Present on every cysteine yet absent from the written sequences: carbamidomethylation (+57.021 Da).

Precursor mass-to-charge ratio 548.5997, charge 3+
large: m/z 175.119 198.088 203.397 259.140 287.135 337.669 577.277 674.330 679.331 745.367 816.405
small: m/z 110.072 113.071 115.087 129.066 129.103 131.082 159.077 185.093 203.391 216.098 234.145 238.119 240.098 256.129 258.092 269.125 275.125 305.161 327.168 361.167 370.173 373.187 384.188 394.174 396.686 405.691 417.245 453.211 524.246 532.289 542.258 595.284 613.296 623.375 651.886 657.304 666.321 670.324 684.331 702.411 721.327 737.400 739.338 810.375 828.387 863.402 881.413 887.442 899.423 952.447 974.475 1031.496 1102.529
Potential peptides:
1. GTGAPSAAGSAAAPCLER (99%)
Modified residues: only the fixed ones
Monoisotopic mass: 1642.7733 Da
Mass error: +2.4 ppm
Explained intensity: 78%
Organism: Homo sapiens
Precursor neutral mass: 1642.777 Da
Residues whose order the peaks leave open: G1-T2, S6-A7, L16-E17
Fragment assignments:
- 674.330: y5
- 337.669: y5^2
- 816.405: y7
- 745.367: y6
- 198.088: b3-H2O
- 287.135: b4
- 259.140: a4
- 577.277: y4
- 175.119: y1
- 679.331: y14^2
- 1031.496: y10
- 159.077: b2
- 810.375: b11-H2O
- 828.387: b11
- 613.296: b8
- 881.413: b12-H2O
- 887.442: y8
- 899.423: b12
- 373.187: y6^2
- 131.082: a2
- 739.338: b10-H2O
- 595.284: b8-H2O
- 216.098: b3
- 185.093: internal PS
- 524.246: b7-H2O
- 974.475: y9
- 417.245: y3
- 269.125: b4-H2O
- 384.188: b5
- 542.258: b7
- 256.129: internal APS
- 129.066: internal GA
- 1102.529: y11
- 657.304: y5-NH3
- 238.119: internal APS-H2O
- 258.092: internal PC
- 453.211: b6-H2O
- 952.447: b13-H2O
- 327.168: internal TGAP

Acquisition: Organism: Homo sapiens. Experimental condition: strain: U2OS; material: cells; method: Q Exactive HF; fraction: F2. Digested with trypsin. MS2 fragmentation method: HCD.